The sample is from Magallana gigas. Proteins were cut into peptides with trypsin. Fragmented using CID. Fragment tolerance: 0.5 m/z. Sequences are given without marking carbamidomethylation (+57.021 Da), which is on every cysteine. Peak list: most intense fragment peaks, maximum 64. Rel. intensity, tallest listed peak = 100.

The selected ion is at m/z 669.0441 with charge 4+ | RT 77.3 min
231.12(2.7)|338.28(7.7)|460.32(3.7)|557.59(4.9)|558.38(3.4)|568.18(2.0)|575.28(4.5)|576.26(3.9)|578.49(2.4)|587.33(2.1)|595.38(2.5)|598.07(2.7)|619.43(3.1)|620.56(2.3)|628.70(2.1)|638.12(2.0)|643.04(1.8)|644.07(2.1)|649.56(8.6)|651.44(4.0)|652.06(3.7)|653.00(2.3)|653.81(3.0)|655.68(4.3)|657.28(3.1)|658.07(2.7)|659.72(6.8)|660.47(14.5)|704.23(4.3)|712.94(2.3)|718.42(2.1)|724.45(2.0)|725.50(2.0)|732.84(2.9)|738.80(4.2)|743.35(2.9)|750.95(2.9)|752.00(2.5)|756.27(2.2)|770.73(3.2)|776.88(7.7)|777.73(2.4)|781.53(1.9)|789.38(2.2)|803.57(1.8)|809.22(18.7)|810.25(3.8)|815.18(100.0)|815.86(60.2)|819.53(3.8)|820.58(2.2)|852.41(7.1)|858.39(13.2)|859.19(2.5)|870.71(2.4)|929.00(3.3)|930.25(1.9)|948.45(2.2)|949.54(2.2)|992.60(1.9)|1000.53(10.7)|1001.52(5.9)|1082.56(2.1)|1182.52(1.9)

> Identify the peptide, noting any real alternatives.
- TEDNEEVIKDNHDWEDEDSVVR | 0.99

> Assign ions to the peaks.
815.18 is y20 3+, 809.22 is y20-H2O 3+, 858.39 is y21 3+, 575.28 is y5, 819.53 is y7, 929.00 is y15 2+, 750.95 is y12 2+, 231.12 is b2, 712.94 is b12 2+, 948.45 is y8, 820.58 is y7 13C, 718.42 is b6

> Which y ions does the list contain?
y5, y7, y8, y12, y15, y20 and y21.

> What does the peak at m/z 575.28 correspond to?
m/z 575.28, ion y5, the last 5 residues (DSVVR), charge 1+.

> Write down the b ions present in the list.
b2, b6 and b12.